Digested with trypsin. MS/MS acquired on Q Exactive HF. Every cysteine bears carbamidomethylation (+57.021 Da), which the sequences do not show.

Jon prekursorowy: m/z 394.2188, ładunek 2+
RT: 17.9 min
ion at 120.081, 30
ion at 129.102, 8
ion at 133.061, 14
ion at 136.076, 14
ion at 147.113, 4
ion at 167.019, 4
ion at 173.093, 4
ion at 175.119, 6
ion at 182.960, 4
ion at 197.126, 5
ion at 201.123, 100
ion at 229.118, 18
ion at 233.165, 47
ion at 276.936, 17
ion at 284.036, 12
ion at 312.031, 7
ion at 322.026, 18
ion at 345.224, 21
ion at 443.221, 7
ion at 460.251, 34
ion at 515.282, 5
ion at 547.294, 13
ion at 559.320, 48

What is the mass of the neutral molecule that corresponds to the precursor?
M = (m/z − 1.00728) × 2 = 786.423 Da.

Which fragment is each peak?
  175.119 y1
  201.123 a2
  229.118 b2
  345.224 y3
  460.251 y4
  559.320 y5

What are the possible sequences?
DIVN[+0.9840]GLR (high)

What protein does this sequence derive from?
F-actin-capping protein subunit beta (Capzb, P47757), residues 238 to 244.